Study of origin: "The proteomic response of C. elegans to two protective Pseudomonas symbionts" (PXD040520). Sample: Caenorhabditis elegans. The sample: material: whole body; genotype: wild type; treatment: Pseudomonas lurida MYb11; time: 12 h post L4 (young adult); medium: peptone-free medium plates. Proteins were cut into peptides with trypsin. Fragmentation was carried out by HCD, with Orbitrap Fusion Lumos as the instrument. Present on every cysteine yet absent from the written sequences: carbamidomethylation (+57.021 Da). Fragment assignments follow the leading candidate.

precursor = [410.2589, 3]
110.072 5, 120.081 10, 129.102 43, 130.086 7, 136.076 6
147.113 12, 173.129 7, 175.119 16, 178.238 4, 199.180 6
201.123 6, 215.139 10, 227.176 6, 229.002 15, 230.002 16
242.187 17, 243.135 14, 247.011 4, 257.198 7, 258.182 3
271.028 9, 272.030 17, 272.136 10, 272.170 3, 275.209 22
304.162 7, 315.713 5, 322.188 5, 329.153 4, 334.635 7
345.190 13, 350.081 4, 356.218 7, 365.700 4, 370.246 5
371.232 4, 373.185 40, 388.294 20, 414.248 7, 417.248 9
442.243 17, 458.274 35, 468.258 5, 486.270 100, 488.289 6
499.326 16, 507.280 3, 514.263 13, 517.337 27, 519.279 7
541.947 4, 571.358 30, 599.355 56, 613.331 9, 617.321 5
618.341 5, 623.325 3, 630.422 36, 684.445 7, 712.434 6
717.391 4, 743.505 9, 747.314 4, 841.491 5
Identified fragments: y1+ (147.113), y4+ (517.337), y5+ (630.422), y5++ (315.713), y6+ (743.505), b3+ (373.185), b4+ (486.270), b5+ (599.355), b6+ (712.434), y1-H2O+ (129.102), y1-NH3+ (130.086), y2-H2O+ (242.187), y3-H2O+ (371.232), y4-H2O+ (499.326), b4-H2O+ (468.258), a3+ (345.190), a4+ (458.274), a5+ (571.358), a6+ (684.445), internal LL-CO (199.180), internal EL-CO (215.139), internal LL (227.176), internal EL (243.135)
Rank 1: SERLLLKELK, 65%; else SELRLLKELK, 10%; else none of these, 25%
Two adjacent residues could be the other way round.
Precursor neutral mass: 1227.755 Da